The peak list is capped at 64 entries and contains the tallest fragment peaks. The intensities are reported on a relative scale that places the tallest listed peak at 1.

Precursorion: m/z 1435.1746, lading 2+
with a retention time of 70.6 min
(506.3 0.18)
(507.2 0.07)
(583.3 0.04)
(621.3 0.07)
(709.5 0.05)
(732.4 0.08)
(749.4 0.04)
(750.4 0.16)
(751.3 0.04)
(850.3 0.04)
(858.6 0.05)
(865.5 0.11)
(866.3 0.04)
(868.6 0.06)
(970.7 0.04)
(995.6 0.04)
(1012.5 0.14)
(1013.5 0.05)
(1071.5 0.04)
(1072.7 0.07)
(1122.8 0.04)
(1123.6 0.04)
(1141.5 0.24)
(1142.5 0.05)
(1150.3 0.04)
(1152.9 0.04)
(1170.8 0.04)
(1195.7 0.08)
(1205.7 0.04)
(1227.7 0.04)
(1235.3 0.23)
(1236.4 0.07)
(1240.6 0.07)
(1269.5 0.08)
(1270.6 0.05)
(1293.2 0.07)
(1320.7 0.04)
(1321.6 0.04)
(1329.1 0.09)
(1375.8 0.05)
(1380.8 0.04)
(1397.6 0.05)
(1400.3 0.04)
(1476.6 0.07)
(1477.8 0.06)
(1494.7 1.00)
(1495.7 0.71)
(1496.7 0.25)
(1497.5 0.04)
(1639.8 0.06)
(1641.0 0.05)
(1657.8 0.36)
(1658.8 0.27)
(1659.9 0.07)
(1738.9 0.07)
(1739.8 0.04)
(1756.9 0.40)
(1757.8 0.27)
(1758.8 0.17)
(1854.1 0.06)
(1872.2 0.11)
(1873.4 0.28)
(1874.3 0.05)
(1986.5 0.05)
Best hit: ITADLLSNGIDVYPQKEFDEDSEDR
How sure: 99%
Mods: none | Formula: C123H189N31O48 | Calculated mass: 2868.3301 Da | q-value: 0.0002 | Protein's organism: Homo sapiens | Precursor neutral mass: 2868.335 Da
Annotated peaks: 506.3: y4, 507.2: y4 isotope, 621.3: y5, 732.4: y6-H2O, 750.4: y6, 751.3: y6 isotope, 865.5: y7, 866.3: y7 isotope, 868.6: b9-NH3, 970.7: a10, 1012.5: y8, 1013.5: y8 isotope, 1123.6: y9-H2O, 1141.5: y9, 1142.5: y9 isotope, 1195.7: b12-NH3, 1235.3: y21^2+, 1269.5: y10, 1270.6: y10 isotope, 1375.8: b13, 1397.6: y11, 1476.6: y12-H2O, 1477.8: y12-H2O isotope, 1494.7: y12, 1495.7: y12 isotope, 1639.8: y13-H2O, 1641.0: y13-H2O isotope, 1657.8: y13, 1658.8: y13 isotope, 1738.9: y14-H2O, 1756.9: y14, 1757.8: y14 isotope

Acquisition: This sample is of Homo sapiens origin. Recorded for this sample: material: cancer cells. The proteins underwent trypsin digestion. These are CID spectra acquired on LTQ Orbitrap Velos. Fragments were measured at unit resolution, so match them within 0.5 m/z.